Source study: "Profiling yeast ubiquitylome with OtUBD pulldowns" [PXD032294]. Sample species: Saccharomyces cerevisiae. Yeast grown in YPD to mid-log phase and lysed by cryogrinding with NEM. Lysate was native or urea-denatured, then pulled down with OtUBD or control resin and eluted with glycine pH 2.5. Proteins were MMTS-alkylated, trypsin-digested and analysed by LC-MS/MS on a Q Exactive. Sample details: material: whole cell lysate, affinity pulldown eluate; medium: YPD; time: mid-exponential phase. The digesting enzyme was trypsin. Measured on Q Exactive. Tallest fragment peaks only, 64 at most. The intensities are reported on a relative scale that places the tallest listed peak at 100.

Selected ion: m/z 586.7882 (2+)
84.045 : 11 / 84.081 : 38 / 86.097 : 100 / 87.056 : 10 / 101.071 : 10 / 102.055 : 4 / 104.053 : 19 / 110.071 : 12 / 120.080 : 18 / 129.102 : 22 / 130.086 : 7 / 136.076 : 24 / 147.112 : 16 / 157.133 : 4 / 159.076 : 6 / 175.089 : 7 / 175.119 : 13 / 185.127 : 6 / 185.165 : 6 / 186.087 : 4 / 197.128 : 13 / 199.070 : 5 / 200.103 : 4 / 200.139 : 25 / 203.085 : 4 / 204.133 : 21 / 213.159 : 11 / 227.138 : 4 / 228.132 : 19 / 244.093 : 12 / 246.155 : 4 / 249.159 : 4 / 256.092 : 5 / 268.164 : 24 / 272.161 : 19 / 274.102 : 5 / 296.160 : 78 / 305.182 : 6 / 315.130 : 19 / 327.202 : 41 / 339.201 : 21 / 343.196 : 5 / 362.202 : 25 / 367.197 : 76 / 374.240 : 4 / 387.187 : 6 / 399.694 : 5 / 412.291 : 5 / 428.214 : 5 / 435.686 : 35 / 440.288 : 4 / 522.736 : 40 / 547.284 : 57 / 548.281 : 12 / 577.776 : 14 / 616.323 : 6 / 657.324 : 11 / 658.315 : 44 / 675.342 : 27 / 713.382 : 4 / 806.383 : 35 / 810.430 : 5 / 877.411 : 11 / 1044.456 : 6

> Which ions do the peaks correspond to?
{"a1": 84.05, "K-NH3 immonium": 84.08, "L/I immonium": 86.10, "Q immonium": 101.07, "M immonium": 104.05, "y1-H2O": 129.10, "y1-NH3": 130.09, "y1": 147.11, "internal-LA-CO": 157.13, "internal-GT": 159.08, "internal-AM-CO": 175.09, "internal-LA": 185.13, "internal-QG": 186.09, "a2": 197.13, "internal-AM": 203.09, "y2": 204.13, "a3": 268.16, "b3": 296.16, "y3": 305.18, "a4": 339.20, "y4": 362.20, "b4": 367.20, "y6": 547.28, "parent-H2O++": 577.78, "y7-H2O": 657.32, "y7-NH3": 658.32, "y7": 675.34, "y8": 806.38, "y9": 877.41}

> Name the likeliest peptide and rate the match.
[-17.0265]-QLAAMQGQGTGK
ID confidence: very high, 99%